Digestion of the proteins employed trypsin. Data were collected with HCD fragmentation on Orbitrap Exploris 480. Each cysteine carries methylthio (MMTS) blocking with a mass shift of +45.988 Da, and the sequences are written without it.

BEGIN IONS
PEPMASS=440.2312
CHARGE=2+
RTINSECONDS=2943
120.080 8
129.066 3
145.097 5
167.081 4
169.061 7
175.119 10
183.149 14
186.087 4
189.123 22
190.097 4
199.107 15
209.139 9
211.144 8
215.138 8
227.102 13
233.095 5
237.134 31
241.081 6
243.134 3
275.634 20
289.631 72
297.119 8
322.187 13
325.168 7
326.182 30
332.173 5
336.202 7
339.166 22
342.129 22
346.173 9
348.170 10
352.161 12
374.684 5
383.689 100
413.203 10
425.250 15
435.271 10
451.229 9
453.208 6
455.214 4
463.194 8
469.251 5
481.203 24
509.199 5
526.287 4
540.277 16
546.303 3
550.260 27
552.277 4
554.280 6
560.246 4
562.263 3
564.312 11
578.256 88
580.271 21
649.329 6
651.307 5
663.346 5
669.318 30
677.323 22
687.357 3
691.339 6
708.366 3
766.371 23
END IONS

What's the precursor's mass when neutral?
Taking the proton mass 1.00728 off the m/z and then multiplying by 2 gives 878.448 Da.

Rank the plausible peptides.
LPEDVHVA
Confidence: confident
Also possible: none

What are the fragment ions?
189.123 = y2, 326.182 = y3, 425.250 = y4, 540.277 = y5, 669.318 = y6, 766.371 = y7, 383.689 = y7++, 211.144 = b2, 455.214 = b4, 554.280 = b5, 691.339 = b6, 346.173 = b6++, 651.307 = y6-H2O, 374.684 = y7-H2O++, 183.149 = a2, 526.287 = a5, 663.346 = a6, 336.202 = internal-VHV, 342.129 = internal-PED, 352.161 = internal-DVH, 451.229 = internal-DVHV, 481.203 = internal-EDVH, 578.256 = internal-PEDVH, 677.323 = internal-PEDVHV

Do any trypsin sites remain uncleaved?
Missed cleavages: none.